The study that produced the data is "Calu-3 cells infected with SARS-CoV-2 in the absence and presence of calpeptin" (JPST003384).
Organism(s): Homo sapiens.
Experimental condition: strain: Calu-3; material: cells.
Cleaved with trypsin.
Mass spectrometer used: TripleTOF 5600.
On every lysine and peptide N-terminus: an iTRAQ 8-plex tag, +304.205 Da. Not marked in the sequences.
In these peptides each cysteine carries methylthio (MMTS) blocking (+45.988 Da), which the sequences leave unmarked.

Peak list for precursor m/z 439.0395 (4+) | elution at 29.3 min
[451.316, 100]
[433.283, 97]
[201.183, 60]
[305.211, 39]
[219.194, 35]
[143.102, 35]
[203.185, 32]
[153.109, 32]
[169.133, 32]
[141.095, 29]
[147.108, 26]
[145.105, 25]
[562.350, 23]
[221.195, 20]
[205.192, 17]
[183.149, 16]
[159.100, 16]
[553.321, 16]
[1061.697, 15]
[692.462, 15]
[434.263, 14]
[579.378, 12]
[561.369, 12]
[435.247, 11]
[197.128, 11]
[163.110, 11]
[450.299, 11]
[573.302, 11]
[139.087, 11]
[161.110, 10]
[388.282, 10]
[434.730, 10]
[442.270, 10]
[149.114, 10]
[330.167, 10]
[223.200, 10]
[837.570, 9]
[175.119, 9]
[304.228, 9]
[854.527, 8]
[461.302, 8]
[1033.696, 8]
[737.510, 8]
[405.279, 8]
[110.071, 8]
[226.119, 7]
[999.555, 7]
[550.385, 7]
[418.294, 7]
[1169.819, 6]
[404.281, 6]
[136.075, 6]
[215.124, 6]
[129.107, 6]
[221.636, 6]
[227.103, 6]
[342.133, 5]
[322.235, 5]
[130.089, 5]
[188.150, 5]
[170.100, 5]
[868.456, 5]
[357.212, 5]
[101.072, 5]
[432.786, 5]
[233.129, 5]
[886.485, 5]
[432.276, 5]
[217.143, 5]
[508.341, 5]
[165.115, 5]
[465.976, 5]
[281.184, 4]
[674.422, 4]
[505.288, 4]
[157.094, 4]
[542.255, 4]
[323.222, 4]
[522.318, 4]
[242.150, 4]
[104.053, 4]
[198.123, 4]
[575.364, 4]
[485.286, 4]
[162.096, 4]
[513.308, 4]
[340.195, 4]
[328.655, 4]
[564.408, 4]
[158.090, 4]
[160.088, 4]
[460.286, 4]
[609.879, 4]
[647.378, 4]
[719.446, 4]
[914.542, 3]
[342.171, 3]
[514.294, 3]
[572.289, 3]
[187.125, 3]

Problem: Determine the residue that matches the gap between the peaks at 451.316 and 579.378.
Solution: With a residue mass of 128.059, glutamine (Q) matches the gap of 128.062.

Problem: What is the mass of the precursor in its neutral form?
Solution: Applying (m/z − 1.00728) × 4 yields 1752.129 Da.

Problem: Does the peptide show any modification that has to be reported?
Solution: No modifications to list.

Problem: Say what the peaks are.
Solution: 101.07 immonium Q; 305.21 cleaved tag; 405.28 a1; 451.32 y1; 561.37 y2-H2O; 562.35 y2-NH3; 579.38 y2; 692.46 y3; 837.57 a2; 1033.70 a4; 1061.70 b4

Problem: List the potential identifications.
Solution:
1) QKPVLQK [0.95]

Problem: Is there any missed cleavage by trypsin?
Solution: Count: 0.

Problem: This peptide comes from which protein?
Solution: 2-oxoglutarate dehydrogenase complex component E1 (OGDH, Q02218), residues 533 to 539.